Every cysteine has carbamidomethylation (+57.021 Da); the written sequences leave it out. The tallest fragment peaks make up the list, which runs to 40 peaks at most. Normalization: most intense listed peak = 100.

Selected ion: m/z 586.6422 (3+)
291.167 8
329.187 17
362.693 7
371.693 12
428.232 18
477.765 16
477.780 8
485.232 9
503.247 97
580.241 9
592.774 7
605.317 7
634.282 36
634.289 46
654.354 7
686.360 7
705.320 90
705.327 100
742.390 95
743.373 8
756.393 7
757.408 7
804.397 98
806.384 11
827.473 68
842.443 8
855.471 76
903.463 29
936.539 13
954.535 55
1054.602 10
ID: SGARDVVGLVVAMPDGSK
Conf.: strong, 90%
Formula: C74H128N22O25S; Calculated mass: 1756.9142 Da; Share of listed intensity explained: 74%; Source protein: Tail fiber protein (A0A6M4B9N9); Residues: 92-109; Residues whose order the peaks leave open: S1-G8, P14-D15, G16-K18
Peak labels: {"705.33": "y7", "804.40": "y8", "503.25": "y5", "742.39": "b8", "855.47": "b9", "827.47": "a9", "954.54": "b10", "634.29": "y6", "903.46": "y9", "428.23": "b9^2", "936.54": "b10-H2O", "371.69": "b8^2", "485.23": "y5-H2O", "291.17": "y3", "362.69": "b8-H2O^2"}

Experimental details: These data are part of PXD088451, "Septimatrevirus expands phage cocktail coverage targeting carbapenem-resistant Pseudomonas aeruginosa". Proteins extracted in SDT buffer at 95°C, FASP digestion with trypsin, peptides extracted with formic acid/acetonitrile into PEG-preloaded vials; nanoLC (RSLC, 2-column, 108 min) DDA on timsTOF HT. The digestion used trypsin. For these measurements the instrument was timsTOF HT.